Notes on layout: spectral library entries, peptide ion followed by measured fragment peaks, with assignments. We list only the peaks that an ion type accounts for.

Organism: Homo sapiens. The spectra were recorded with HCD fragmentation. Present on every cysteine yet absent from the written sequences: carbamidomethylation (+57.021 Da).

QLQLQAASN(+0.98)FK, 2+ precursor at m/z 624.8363
101.071 (36.8) [a1] 120.081 (26.2) [imm F] 129.103 (37.2) [y1-H2O] 130.086 (12.7) [y1-NH3]
147.113 (20.5) [y1] 214.155 (56.7) [a2] 224.139 (21.7) [b2-H2O] 225.124 (27.5) [b2-NH3]
242.150 (37.8) [b2] 294.181 (58.3) [y2] 352.198 (20.6) [b3-H2O] 353.182 (100.0) [b3-NH3]
370.208 (22.9) [b3] 409.207 (9.5) [y3] 466.268 (14.6) [b4-NH3] 495.257 (15.7) [y9-H2O^2]
496.240 (24.5) [y4] 567.279 (28.9) [y5] 593.341 (9.4) [b5-H2O] 615.827 (81.7) [p-H2O^2]
638.316 (65.6) [y6] 665.360 (9.9) [b6-NH3] 748.356 (9.2) [y7-H2O] 749.350 (27.5) [y7-NH3]
766.373 (42.6) [y7] 879.460 (48.2) [y8] 937.473 (25.8) [b9-H2O] 990.490 (17.3) [y9-NH3]
1007.510 (32.8) [y9]
Est. probability: 99%

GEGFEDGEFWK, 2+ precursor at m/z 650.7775
120.081 (61.1) [imm F] 129.102 (51.1) [y1-H2O] 130.086 (14.1) [y1-NH3] 147.113 (27.6) [y1]
159.076 (71.0) [a2] 159.091 (22.0) [imm W] 177.102 (58.4) [internal-GF-CO] 187.071 (86.1) [b2]
205.097 (22.6) [internal-GF] 216.098 (8.4) [a3] 244.092 (46.2) [b3] 249.123 (7.3) [internal-FE-CO]
277.118 (9.8) [internal-FE] 302.097 (8.6) [internal-EDG] 333.191 (49.0) [y2] 449.166 (10.2) [internal-GFED]
480.261 (49.2) [y3] 617.221 (7.1) [b6-H2O] 641.771 (13.0) [p-H2O^2] 666.323 (54.8) [y5]
781.349 (75.8) [y6] 892.381 (27.8) [y7-H2O] 910.391 (100.0) [y7] 1057.460 (19.1) [y8]
1114.483 (69.8) [y9]
Est. probability: 99%